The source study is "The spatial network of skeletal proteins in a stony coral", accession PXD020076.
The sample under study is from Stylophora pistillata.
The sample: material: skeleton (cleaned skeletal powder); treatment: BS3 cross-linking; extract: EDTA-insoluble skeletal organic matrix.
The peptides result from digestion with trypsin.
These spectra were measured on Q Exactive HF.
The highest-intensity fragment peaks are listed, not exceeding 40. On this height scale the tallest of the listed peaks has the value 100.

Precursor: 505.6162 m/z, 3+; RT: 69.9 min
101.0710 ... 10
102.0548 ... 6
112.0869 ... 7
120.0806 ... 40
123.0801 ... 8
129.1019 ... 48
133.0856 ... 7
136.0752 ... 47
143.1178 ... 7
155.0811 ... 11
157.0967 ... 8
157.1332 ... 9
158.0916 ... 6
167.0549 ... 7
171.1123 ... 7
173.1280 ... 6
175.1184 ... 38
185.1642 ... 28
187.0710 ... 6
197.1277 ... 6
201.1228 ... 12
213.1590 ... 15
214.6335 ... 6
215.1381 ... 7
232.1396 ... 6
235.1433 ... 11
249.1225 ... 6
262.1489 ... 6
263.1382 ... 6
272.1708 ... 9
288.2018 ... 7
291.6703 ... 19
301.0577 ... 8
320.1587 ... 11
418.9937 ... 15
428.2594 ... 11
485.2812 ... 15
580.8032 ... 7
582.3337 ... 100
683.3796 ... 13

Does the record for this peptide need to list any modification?
No.

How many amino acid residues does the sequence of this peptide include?
Peptide length = 15 residues.

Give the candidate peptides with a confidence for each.
GVYVATQLTPGPVGR
Conf.: 99%

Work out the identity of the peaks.
101.0710 = imm(Q); 112.0869 = imm(R-NH3); 129.1019 = a2; 136.0752 = imm(Y); 143.1178 = int. VA-CO; 155.0811 = int. PG; 157.0967 = b2; 158.0916 = y1-NH3; 171.1123 = int. VA; 175.1184 = y1; 197.1277 = int. PV; 214.6335 = y4++; 215.1381 = int. LT; 232.1396 = y2; 235.1433 = int. VY-CO; 263.1382 = int. VY; 291.6703 = y6++; 320.1587 = b3; 428.2594 = y4; 485.2812 = y5; 582.3337 = y6; 683.3796 = y7

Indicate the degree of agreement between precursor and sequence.
The calculated value is m/z 505.6157, and the resulting error is +1.0 ppm.

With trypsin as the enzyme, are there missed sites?
It has none.

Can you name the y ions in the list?
y1, y2, y4, y5, y6 and y7.